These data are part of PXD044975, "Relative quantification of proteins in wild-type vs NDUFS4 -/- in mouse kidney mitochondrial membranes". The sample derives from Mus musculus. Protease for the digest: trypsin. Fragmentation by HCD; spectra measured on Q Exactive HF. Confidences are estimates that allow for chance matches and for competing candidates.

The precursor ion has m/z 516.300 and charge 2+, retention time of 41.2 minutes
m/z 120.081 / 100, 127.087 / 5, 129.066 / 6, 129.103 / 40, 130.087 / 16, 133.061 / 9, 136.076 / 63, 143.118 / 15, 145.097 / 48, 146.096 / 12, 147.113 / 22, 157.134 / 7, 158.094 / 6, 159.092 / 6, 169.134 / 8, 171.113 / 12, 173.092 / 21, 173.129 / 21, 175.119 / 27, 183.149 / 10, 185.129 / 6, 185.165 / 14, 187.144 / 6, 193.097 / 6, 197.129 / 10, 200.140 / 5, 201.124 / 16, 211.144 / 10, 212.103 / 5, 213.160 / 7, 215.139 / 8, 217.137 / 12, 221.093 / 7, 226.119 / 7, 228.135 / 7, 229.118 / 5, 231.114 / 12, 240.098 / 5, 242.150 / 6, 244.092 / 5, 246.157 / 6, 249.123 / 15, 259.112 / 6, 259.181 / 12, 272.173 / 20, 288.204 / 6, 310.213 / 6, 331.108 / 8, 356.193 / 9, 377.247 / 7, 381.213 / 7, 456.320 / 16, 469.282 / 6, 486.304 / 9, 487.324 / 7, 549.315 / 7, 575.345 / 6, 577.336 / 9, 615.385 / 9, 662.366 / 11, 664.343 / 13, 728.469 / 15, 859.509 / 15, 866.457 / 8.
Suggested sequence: TAMLQNLLK, confident, 99%
Chemical formula: C45H82N12O13S | Cleavages seen: 5 of 8 | Protein match: Unconventional myosin-VI (Myo6, Q64331) | Residues: 1254-1262 | Species: Mus musculus | Residues whose order the peaks leave open: T1-A2, N6-L8
Fragment ions:
- 147.113: y1
- 487.324: y4
- 615.385: y5
- 728.469: y6
- 859.509: y7
- 173.092: b2
- 129.103: y1-H2O
- 130.087: y1-NH3
- 145.097: a2